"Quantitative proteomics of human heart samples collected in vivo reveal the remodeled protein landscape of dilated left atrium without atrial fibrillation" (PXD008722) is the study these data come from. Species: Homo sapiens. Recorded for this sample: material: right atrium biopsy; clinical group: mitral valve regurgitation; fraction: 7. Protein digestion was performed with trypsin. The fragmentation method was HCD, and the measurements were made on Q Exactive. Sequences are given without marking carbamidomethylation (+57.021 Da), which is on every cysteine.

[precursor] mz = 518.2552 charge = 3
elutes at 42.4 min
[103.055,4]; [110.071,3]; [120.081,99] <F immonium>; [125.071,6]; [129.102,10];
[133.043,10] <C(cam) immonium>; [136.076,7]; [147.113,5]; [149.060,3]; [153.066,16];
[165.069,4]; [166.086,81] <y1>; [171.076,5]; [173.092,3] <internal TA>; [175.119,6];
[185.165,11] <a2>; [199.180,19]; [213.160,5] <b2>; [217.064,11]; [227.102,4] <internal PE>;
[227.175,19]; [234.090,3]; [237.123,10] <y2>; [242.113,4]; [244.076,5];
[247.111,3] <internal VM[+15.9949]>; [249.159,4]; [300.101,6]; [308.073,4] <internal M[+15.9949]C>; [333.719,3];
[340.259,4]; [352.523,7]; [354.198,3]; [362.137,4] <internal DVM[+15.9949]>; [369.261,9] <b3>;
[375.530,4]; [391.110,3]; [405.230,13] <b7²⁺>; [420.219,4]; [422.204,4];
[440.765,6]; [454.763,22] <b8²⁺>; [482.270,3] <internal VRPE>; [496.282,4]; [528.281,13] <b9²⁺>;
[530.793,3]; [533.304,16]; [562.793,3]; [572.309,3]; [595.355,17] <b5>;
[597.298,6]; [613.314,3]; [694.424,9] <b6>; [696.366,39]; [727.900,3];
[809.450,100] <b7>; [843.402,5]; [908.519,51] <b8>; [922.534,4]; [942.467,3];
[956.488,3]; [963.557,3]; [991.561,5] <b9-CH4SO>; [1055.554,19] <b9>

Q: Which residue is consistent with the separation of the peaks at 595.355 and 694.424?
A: gap=99.069; residue=valine (V); residue mass=99.068

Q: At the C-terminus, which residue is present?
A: Phenylalanine, F.

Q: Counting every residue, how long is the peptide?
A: Residue count: 13.

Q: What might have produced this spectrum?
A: LVRPEVDVM[+15.9949]CTAF
Match probability: 99%